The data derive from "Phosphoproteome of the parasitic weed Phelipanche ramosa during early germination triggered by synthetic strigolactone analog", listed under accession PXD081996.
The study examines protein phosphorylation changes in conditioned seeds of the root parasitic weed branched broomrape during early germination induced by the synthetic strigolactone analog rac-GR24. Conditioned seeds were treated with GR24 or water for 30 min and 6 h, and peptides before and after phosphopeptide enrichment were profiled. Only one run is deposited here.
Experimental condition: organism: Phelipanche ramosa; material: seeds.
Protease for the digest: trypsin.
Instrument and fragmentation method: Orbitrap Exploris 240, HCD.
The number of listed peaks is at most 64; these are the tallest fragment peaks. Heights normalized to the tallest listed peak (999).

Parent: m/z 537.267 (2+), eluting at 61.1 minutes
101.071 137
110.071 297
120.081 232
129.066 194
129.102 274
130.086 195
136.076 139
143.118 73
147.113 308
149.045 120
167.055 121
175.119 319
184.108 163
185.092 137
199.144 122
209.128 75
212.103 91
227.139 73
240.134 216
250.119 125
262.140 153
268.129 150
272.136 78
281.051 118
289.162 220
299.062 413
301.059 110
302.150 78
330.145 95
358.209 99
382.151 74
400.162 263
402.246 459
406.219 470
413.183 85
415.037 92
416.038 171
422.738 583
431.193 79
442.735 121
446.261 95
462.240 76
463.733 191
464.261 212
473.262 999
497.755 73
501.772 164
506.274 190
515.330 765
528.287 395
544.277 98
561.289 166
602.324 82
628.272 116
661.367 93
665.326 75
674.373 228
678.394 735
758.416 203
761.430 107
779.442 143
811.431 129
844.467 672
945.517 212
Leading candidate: FDHIDLADK
How sure: 99%
Mods: none | Molecular formula: C48H72N12O16 | Theoretical neutral mass: 1072.5189 Da | Explained intensity: 24% | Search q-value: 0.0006
Annotation: 406.219 y7 2+, 147.113 y1, 110.071 imm. H, 129.102 y1-H2O, 400.162 b3, 120.081 imm. F, 674.373 y6, 130.086 y1-NH3, 463.733 y8 2+, 561.289 y5, 262.140 y2, 811.431 y7, 628.272 b5, 446.261 y4, 382.151 b3-H2O